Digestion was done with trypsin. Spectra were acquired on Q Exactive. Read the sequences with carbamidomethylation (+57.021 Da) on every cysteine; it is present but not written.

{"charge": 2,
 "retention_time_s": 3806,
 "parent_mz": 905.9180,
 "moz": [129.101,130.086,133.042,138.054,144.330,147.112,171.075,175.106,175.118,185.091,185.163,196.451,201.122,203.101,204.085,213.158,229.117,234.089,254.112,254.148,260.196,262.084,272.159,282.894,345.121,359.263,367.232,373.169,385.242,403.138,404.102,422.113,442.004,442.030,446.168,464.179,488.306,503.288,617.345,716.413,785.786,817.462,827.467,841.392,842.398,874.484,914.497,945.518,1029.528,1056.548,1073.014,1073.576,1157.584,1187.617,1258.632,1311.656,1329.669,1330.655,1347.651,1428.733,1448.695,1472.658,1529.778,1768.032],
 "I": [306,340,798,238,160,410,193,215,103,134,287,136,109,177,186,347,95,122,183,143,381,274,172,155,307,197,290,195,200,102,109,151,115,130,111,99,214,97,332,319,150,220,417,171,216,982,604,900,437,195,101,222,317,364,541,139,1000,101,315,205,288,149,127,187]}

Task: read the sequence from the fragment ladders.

The precursor ion (m/z 905.9180, charge 2+) has a neutral mass of 1809.821 Da.

y-ion series, C-terminus onward, starting at 19.018 (water plus a proton):
y1 147.112: +128.094 = K
y2 260.196: +113.084 = L/I
y3 359.263: +99.067 = V
y4 488.306: +129.043 = E
y5 617.345: +129.039 = E
y6 716.413: +99.068 = V
y7 817.462: +101.049 = T
y8 874.484: +57.022 = G
y9 945.518: +71.034 = A
y10 1073.576: +128.058 = Q
y11 1187.617: +114.041 = N
y12 1347.651: +160.034 = C(+57.02)
y13 1448.695: +101.044 = T
How far from the last y ion to MH+? 362.13 = an unresolved gap

Reading the b ions from the N-terminus, with a proton (1.007) as the start:
b2 203.101: +202.094 = a gap that may be A + M, or T + T (this step gives no order)
b4 464.179: +261.078 = a gap that may be C(+57.02) + T, or M(+15.99) + N (this step gives no order)

b 203.101 plus y 1448.695 differs from the neutral mass plus two protons by 160.04 = C(+57.02)

Partial sequence: <202.094>CTCNQAGTVEEVLK. Leu and Ile weigh the same, so both are written L.

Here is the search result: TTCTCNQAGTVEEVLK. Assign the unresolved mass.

202.094 = TT (calculated 202.095)
Total: 1809.824 Da calculated, 1809.821 Da from the precursor.

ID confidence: secure, 99%
Ion assignments:
y8: 874.484
y9: 945.518
immonium C(cam): 133.042
y1: 147.112
y2: 260.196
y11: 1187.617
internal VL: 213.158
y1-NH3: 130.086
y5: 617.345
y6: 716.413
y12: 1347.651
b3-H2O: 345.121
y1-H2O: 129.101
y13: 1448.695
internal VL-CO: 185.163
internal TC: 262.084
y10: 1073.576
y7: 817.462
a2: 175.106
y4: 488.306
y3: 359.263
y10-NH3: 1056.548
b2: 203.101
internal CTC: 422.113
b2-H2O: 185.091
internal TC-CO: 234.089
b4-H2O: 446.168
internal TV: 201.122
internal CTC-H2O: 404.102
internal CNQ: 403.138
b4: 464.179
internal VE: 229.117